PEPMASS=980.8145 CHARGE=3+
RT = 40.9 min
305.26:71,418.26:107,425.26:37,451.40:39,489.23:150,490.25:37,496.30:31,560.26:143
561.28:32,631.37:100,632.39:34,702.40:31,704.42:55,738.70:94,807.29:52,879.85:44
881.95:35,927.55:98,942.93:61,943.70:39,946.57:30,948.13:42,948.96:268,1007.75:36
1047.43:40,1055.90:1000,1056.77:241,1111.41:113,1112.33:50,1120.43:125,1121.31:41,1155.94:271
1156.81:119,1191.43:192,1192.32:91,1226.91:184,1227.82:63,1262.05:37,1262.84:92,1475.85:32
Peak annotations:
305.26 b2
418.26 b3
451.40 y1
489.23 b4
490.25 b4 iso1
560.26 b5
561.28 b5 iso1
631.37 b6
632.39 b6 iso1
702.40 b7
704.42 y17³⁺
738.70 y10²⁺
807.29 y11²⁺
942.93 y14²⁺
1055.90 y17²⁺
1111.41 y18-H2O²⁺
1120.43 y18²⁺
1155.94 y19²⁺
1191.43 y20²⁺
1226.91 y21²⁺
1262.05 y22²⁺
1475.85 y10
Candidate: (+42.01)-M(+15.99)DLAAAAEPGAGSQHPEVRDEVAEK(+304.21) [99%]
Molecular formula: C116[13C]7H198N35[15N]O45S | Calculated mass: 2939.4238 Da | Mass error: -0.7 ppm | Cleavages seen: 11 of 24 | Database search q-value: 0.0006 | Source protein: DNA replication licensing factor MCM6 (Mcm6, B2RYL5) | Measured neutral mass: 2939.422 Da | Residues whose order the peaks leave open: M1-D2, P9-A11, G12-Q14, P16-E24

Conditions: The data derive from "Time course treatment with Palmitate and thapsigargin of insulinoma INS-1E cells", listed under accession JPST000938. Species: Rattus rattus. Recorded for this sample: material: INS-1E insulinoma cells; strain: INS-1E. Digestion protease: trypsin. Tandem mass spectra were obtained on LTQ Orbitrap Velos by means of CID fragmentation. Fragment m/z values are accurate only to about 0.5.